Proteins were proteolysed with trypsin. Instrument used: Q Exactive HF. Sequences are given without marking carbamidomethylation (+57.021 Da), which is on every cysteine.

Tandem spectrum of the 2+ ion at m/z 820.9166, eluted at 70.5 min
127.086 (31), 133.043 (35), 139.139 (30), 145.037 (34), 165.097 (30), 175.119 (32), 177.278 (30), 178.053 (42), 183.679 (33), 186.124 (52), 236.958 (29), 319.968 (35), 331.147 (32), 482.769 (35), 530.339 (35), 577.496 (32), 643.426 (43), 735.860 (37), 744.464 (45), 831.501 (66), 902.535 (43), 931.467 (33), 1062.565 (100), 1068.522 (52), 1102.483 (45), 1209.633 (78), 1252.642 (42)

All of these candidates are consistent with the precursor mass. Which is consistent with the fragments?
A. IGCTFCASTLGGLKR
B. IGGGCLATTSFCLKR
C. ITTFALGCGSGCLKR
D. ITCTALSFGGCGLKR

A, sequence IGCTFCASTLGGLKR.

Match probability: 99%
Marked peaks: C(cam) immonium at 133.043; y1 at 175.119; b3 at 331.147; y5 at 530.339; y6 at 643.426; y13^2 at 735.860; y7 at 744.464; y8 at 831.501; y9 at 902.535; y10 at 1062.565; y11 at 1209.633